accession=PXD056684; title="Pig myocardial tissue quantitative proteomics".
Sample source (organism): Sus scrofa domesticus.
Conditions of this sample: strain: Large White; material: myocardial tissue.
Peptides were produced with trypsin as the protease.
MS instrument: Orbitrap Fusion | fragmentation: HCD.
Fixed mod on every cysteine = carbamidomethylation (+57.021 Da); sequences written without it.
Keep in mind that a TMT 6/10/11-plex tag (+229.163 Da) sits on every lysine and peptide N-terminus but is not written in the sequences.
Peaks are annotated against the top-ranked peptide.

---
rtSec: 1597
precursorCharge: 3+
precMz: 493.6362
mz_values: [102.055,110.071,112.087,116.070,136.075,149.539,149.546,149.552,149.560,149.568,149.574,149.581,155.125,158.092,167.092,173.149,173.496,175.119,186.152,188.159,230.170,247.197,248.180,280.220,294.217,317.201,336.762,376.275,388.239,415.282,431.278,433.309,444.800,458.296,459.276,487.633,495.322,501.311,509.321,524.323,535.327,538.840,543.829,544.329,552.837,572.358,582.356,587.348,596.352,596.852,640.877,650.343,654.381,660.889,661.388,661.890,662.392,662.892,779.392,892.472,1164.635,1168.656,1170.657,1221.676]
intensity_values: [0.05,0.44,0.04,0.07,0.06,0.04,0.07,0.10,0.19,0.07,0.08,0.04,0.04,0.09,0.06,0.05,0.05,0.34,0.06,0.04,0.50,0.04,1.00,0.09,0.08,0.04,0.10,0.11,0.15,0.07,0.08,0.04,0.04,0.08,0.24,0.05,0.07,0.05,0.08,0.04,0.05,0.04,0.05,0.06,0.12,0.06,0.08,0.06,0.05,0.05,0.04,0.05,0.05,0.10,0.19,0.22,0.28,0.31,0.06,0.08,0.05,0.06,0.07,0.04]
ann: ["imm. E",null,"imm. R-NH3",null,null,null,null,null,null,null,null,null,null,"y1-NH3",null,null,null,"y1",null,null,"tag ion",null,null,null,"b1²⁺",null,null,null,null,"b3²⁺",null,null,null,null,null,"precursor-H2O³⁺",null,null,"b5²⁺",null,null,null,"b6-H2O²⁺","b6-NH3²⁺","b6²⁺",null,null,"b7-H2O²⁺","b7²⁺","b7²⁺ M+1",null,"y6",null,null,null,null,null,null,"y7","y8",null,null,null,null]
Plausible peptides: {"KIESTSSLR": 0.99}
PTMs: only the fixed ones
Calculated monoisotopic mass: 1477.8870 Da
Error: -0.1 ppm
Explained intensity: 26%
Backbone bonds with an ion: 7 of 8
Neutral mass: 1477.887 Da
Order not fixed by the main ion series: S4-T5